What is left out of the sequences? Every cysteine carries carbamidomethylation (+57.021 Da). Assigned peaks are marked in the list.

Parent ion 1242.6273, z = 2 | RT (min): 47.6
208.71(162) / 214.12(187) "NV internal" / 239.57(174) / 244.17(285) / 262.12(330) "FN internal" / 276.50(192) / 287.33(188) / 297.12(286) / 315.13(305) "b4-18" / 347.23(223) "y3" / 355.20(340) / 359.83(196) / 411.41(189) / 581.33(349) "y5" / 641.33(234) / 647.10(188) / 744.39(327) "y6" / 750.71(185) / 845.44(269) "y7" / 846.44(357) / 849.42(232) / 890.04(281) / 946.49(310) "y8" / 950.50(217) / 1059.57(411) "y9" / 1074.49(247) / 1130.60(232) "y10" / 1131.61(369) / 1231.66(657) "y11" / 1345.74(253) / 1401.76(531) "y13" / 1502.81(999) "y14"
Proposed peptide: GSSTTTSFNVTGLTALTTYSFTVK
Probability correct: 90%
Alternatives: none in contention
Modifications: none; Molecular formula: C110H174N26O39; Bond coverage: 10 of 23; Protein's organism: Flavobacterium johnsoniae

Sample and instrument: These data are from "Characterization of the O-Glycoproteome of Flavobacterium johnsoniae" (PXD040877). Sampled organism(s): Flavobacterium johnsoniae UW101. enzyme=trypsin. These spectra were measured on Orbitrap Fusion Lumos.